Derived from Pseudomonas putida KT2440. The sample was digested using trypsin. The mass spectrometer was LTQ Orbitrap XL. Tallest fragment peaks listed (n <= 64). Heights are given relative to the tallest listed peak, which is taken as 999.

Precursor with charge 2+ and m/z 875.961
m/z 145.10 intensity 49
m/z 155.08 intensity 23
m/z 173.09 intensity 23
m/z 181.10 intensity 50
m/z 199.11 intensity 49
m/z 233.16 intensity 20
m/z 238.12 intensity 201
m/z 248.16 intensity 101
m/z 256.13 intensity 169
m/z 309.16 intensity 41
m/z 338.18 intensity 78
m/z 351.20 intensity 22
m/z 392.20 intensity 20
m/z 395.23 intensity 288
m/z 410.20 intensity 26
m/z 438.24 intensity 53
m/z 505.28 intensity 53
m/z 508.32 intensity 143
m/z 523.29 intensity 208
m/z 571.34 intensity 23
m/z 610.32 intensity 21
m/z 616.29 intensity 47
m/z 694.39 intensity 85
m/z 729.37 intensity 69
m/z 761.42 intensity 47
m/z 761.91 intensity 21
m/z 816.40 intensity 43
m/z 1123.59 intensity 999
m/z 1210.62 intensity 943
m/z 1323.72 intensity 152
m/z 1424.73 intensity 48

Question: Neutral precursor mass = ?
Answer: Evaluating 2 × (m/z − 1.00728) gives 1749.907 Da.

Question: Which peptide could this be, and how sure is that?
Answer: TAGPTLSPFNAWIFTK [99%]

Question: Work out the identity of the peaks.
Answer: 1123.59: y9, 1210.62: y10, 395.23: y3, 523.29: b6-H2O, 238.12: GPT-H2O internal, 256.13: GPT internal, 1323.72: y11, 508.32: y4, 248.16: y2, 694.39: y5, 729.37: PFNAWI internal, 181.10: PT-H2O internal, 199.11: PT internal, 145.10: a2, 616.29: PFNAW internal, 761.42: y13 2+, 309.16: b4-H2O, 410.20: b5-H2O, 173.09: b2, 155.08: b2-H2O, 610.32: b7-H2O

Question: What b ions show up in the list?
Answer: b2.